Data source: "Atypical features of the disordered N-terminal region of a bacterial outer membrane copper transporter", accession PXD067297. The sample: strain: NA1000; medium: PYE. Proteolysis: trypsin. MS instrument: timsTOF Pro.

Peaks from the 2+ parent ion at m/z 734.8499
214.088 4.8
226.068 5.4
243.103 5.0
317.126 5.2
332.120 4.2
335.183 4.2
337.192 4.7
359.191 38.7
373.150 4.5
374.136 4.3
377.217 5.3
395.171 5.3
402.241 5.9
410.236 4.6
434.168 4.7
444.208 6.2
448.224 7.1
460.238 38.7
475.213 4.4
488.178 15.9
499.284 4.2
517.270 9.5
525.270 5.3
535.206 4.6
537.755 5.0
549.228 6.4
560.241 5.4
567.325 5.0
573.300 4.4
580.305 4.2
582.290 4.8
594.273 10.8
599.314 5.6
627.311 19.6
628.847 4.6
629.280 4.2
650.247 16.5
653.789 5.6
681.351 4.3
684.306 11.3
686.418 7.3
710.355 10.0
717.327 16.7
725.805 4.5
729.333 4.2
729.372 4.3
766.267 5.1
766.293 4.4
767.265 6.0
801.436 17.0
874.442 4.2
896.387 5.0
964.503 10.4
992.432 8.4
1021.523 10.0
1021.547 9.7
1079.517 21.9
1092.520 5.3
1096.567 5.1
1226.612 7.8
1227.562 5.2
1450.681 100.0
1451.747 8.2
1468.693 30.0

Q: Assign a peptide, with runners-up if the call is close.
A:
- QNFDYDLLTPDK, 0.99

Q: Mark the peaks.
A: 359.191 [y3], 373.150 [b3-NH3], 460.238 [y4], 488.178 [b4-NH3], 650.247 [b5-H2O], 686.418 [y6], 766.267 [b6-NH3], 801.436 [y7], 896.387 [b7], 964.503 [y8], 992.432 [b8-NH3], 1079.517 [y9], 1092.520 [b9-H2O], 1226.612 [y10], 1468.693 [precursor]